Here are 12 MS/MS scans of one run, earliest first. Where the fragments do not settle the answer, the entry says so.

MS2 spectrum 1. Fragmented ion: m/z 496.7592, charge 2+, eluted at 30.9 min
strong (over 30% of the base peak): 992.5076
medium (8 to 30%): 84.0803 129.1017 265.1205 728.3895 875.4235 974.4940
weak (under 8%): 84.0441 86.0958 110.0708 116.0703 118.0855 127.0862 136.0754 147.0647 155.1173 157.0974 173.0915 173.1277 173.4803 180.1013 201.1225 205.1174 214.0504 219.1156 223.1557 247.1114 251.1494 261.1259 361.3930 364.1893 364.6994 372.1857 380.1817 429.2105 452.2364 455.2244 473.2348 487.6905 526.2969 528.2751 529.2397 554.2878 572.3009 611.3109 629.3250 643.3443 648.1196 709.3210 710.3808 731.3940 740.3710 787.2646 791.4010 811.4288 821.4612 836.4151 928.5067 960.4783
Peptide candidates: {"GVKGGETVM[Oxidation]V": 0.95}
Ion assignments:
  84.0441 imm E-H2O
  84.0803 imm K-NH3
  118.0855 y1
  129.1017 a2
  157.0974 b2
  201.1225 y2-CH4SO
  247.1114 y2-H2O
  265.1205 y2
  364.1893 y3
  364.6994 b8^2
  372.1857 internal-KGGE
  429.2105 b9-H2O^2
  528.2751 b6
  611.3109 b7-H2O
  629.3250 b7
  710.3808 b8-H2O
  728.3895 b8
  811.4288 b9-CH4SO
  836.4151 y8
  875.4235 b9
  992.5076 p

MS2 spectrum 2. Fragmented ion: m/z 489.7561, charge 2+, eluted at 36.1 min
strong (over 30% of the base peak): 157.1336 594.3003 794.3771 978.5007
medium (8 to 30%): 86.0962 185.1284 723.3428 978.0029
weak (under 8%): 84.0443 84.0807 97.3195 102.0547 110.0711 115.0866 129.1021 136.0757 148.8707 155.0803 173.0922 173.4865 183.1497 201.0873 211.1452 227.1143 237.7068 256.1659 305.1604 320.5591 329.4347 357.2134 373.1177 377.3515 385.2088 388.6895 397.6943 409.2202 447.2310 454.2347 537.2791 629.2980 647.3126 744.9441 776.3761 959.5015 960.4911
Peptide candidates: {"AIAEGGASRF": 0.95}
Ion assignments:
  84.0443 imm E-H2O
  86.0962 imm L/I
  102.0547 imm E
  157.1336 a2
  173.0922 internal-AE-CO
  185.1284 b2
  201.0873 internal-AE
  256.1659 b3
  305.1604 y2-NH3
  357.2134 a4
  385.2088 b4
  388.6895 y8-H2O^2
  397.6943 y8^2
  409.2202 y3
  454.2347 y9^2
  537.2791 y5
  594.3003 y6
  723.3428 y7
  776.3761 y8-H2O
  794.3771 y8
  978.5007 p

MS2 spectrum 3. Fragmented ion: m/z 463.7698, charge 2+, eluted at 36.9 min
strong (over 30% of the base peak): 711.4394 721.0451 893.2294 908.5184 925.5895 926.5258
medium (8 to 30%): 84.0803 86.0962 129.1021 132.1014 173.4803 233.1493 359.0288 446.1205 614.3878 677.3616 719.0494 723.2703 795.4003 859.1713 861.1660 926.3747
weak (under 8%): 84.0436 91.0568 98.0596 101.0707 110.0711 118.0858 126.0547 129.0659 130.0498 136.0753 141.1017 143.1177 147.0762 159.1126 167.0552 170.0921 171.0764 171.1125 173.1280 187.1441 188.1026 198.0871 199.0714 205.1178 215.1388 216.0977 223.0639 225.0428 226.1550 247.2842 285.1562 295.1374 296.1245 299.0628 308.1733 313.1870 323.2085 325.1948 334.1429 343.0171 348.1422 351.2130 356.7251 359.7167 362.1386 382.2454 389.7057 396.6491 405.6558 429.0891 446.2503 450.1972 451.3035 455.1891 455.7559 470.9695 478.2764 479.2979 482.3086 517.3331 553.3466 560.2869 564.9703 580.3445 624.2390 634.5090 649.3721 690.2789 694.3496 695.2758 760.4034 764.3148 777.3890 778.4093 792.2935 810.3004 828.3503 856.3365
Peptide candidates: {"QSPPKGVTI": 0.90}
Ion assignments:
  84.0436 imm Q-NH3
  84.0803 imm K-NH3
  86.0962 imm L/I
  101.0707 a1
  132.1014 y1
  188.1026 a2
  198.0871 b2-H2O
  199.0714 b2-NH3
  215.1388 y2-H2O
  216.0977 b2
  233.1493 y2
  285.1562 a3
  295.1374 b3-H2O
  296.1245 b3-NH3
  323.2085 internal-PPK
  382.2454 internal-PKGV
  389.7057 b8-NH3^2
  479.2979 internal-PPKGV
  517.3331 y5
  580.3445 internal-PPKGVT
  614.3878 y6
  677.3616 b7-NH3
  711.4394 y7
  778.4093 b8-NH3
  926.5258 p

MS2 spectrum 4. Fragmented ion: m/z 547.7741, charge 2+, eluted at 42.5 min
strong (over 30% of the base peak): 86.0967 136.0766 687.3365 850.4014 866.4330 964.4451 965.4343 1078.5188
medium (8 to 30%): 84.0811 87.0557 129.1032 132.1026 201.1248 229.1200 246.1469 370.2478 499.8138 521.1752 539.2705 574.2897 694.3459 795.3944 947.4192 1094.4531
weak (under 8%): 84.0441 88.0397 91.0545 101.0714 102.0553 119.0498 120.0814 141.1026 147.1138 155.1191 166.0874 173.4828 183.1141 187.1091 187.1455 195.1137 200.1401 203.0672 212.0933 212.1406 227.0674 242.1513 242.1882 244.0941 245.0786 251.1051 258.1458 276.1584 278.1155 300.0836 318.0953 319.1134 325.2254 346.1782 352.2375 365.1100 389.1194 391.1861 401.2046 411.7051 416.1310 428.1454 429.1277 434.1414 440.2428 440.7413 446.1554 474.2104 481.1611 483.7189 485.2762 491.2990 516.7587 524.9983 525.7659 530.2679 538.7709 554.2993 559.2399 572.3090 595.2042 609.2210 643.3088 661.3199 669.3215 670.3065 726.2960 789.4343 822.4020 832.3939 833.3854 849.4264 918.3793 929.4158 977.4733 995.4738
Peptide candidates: no peptide assigned

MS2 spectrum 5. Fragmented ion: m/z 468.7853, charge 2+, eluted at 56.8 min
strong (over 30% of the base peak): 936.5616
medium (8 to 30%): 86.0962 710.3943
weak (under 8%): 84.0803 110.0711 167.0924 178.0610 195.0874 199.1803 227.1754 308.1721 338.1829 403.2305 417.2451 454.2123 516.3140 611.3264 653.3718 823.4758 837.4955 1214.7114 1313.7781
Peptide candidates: {"LIGHLERV": 0.98}
Ion assignments:
  86.0962 imm L/I
  110.0711 imm H
  199.1803 a2
  227.1754 b2
  308.1721 internal-IGH
  403.2305 y3
  516.3140 y4
  653.3718 y5
  710.3943 y6
  823.4758 y7
  936.5616 p

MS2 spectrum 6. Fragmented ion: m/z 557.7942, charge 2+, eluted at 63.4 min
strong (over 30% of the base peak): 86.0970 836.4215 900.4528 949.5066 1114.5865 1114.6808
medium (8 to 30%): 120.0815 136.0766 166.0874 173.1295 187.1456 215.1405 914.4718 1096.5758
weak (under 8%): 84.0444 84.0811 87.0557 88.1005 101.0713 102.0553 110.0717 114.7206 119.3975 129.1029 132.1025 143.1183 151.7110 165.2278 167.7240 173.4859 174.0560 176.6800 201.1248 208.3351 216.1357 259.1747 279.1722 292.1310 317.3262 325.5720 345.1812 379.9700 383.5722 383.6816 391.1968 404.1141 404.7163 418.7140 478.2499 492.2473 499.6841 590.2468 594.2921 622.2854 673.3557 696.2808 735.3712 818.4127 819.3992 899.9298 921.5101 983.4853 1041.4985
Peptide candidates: {"TLSKENYLF": 0.80}
Ion assignments:
  84.0444 imm E-H2O
  84.0811 imm K-NH3
  86.0970 imm L/I
  87.0557 imm N
  102.0553 imm E
  120.0815 imm F
  136.0766 imm Y
  166.0874 y1
  173.1295 internal-LS-CO
  187.1456 a2
  201.1248 internal-LS
  215.1405 b2
  216.1357 internal-SK
  279.1722 y2
  345.1812 internal-SKE
  418.7140 b7^2
  673.3557 b6
  818.4127 b7-H2O
  819.3992 b7-NH3
  836.4215 b7
  900.4528 y7
  921.5101 a8
  949.5066 b8
  1114.5865 p

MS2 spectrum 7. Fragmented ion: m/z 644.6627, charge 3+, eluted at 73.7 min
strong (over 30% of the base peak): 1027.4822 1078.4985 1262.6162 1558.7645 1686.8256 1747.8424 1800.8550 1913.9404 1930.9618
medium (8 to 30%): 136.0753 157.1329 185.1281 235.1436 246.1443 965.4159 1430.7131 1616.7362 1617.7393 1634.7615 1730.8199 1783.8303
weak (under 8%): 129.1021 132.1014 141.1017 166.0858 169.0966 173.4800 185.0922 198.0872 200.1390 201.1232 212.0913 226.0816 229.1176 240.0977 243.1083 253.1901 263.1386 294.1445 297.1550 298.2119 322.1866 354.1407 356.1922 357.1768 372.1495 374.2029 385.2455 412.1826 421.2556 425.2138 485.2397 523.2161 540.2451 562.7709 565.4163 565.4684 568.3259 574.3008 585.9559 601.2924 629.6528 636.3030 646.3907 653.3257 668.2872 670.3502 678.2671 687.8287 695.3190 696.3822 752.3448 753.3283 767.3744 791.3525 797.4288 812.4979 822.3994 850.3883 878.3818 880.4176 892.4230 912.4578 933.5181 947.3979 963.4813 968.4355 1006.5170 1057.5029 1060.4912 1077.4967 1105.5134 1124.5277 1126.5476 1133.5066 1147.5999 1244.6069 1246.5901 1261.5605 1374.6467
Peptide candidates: no confident match
Some peaks fit a peptide that may have been co-isolated: YVDDTQFVRF (2+, m/z 645.31): y1 166.0858, b2 263.1386, y2 322.1866, y3 421.2556, y4 568.3259, y5 696.3822, y6 797.4288, y7 912.4578, b8 968.4355, y8 1027.4822, y9 1126.5476

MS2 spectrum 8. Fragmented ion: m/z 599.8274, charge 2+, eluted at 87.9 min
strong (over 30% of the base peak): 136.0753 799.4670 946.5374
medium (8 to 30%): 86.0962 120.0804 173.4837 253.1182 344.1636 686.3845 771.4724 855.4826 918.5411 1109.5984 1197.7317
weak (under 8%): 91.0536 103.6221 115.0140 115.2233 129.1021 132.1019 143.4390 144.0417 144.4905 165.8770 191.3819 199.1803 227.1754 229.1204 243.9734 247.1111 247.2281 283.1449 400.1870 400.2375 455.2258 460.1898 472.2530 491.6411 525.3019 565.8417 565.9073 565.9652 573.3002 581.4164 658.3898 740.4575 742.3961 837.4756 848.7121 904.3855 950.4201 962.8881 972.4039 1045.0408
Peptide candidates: {"RLSDTLLFYA": 0.95}
Ion assignments:
  86.0962 imm L/I
  120.0804 imm F
  136.0753 imm Y
  199.1803 internal-LL-CO
  227.1754 internal-LL
  253.1182 y2
  400.1870 y3
  400.2375 b7^2
  455.2258 b4-NH3
  472.2530 b4
  573.3002 b5
  658.3898 a6
  686.3845 b6
  771.4724 a7
  799.4670 b7
  918.5411 a8
  946.5374 b8
  1109.5984 b9

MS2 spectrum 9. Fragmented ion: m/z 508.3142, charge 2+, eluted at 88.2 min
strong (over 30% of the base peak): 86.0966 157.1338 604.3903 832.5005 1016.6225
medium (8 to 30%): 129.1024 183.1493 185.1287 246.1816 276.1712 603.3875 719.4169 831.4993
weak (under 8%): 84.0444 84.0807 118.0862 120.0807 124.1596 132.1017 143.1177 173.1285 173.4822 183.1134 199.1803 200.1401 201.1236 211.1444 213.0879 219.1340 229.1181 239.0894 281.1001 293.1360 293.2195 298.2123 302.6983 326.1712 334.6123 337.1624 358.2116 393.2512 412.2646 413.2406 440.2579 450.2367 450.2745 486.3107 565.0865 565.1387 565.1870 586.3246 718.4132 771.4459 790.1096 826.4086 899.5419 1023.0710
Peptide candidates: {"ALLDKMVLL": 0.75}
Ion assignments:
  84.0807 imm K-NH3
  86.0966 imm L/I
  132.1017 y1
  157.1338 a2
  185.1287 b2
  298.2123 b3
  413.2406 b4
  603.3875 y5
  718.4132 y6
  771.4459 b7
  831.4993 y7

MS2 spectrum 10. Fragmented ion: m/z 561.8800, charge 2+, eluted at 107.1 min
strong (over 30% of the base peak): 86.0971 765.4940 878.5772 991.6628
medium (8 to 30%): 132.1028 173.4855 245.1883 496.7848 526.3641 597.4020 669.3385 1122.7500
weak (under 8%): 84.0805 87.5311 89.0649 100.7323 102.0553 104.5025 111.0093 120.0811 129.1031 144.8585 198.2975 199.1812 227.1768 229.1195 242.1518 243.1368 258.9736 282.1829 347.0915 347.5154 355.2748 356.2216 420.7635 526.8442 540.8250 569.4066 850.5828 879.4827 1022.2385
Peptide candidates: {"LLGLTVLPALL": 0.60, "GLLLSLLPALL": 0.10}
Ion assignments (top candidate):
  86.0971 imm L/I
  132.1028 y1
  199.1812 a2
  227.1768 b2
  245.1883 y2
  282.1829 internal-LPA
  526.3641 y5
  569.4066 a6
  597.4020 b6
  850.5828 a9
  878.5772 b9
  991.6628 b10

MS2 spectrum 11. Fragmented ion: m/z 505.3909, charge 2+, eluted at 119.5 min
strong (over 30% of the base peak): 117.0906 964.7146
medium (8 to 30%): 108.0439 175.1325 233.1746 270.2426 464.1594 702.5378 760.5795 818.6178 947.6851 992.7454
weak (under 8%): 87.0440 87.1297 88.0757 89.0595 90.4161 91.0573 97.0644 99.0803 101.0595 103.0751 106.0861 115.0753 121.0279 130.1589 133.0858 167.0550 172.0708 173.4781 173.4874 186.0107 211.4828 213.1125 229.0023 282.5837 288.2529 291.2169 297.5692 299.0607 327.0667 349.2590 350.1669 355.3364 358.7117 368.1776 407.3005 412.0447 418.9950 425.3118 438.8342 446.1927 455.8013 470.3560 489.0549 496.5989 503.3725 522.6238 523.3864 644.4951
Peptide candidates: unassigned

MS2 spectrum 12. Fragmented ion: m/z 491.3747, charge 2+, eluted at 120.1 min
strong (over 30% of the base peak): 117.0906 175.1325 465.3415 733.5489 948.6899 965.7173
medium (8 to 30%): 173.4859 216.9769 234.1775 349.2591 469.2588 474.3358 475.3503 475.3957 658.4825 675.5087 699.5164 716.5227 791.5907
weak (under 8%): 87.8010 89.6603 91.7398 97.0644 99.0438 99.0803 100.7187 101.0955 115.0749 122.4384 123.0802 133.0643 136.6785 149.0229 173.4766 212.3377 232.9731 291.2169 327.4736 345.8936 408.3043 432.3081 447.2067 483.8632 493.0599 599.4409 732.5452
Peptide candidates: unassigned

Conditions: Source organism: Homo sapiens. The sample: run type: fraction series; strain: SK-N-MC expressing HLA-A*02:01; material: cells; health: Ewing sarcoma; treatment: untreated; extract: HLA class I peptides (bb7.2 immunoprecipitation); fraction: 4. A protease was not used on the sample before the peptides were measured. Mass spectrometer: Orbitrap Fusion.